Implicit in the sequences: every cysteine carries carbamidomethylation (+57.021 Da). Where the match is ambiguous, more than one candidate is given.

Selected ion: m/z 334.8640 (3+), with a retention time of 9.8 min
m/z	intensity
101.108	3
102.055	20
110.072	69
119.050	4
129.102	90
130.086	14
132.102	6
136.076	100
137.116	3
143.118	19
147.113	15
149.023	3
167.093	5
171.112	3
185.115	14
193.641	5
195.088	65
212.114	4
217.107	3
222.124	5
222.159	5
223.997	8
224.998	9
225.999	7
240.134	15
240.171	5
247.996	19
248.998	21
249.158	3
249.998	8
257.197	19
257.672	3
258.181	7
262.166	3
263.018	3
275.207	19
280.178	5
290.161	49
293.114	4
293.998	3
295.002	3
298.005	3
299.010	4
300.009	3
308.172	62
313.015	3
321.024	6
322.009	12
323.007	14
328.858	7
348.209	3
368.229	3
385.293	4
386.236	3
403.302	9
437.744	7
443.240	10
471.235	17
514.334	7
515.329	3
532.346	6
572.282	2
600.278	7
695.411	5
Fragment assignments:
- 147.113: y1 +K
- 275.207: y2 +K
- 403.302: y3 +K
- 532.346: y4 +E
- 695.411: y5 +Y
- 348.209: y5++
- 195.088: b2 +HG
- 308.172: b3 +L
- 471.235: b4 +Y
- 600.278: b5 +E
- 129.102: y1-H2O
- 130.086: y1-NH3
- 257.197: y2-H2O
- 258.181: y2-NH3
- 385.293: y3-H2O
- 193.641: y3-NH3++
- 514.334: y4-H2O
- 257.672: y4-H2O++
- 290.161: b3-H2O
- 167.093: a2
- 280.178: a3
- 443.240: a4
- 572.282: a5
- 328.858: precursor-H2O+++
- 143.118: int(GL-CO)
- 171.112: int(GL)
- 293.114: int(YE)
- 101.108: imm. K
- 102.055: imm. E
- 110.072: imm. H
- 136.076: imm. Y
Best match: HGLYEKKK (confidence 99%)
Formula: C46H75N13O12
Calculated mass: 1001.5658 Da
Precursor error: +4.3 ppm
Measured neutral mass: 1001.570 Da
Order taken from the database: H1-G2

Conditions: The biological source of the sample is Homo sapiens. The sample: material: breast tumour tissue (FFPE) spiked with super-SILAC mix. Digested with trypsin. Fragmented by HCD.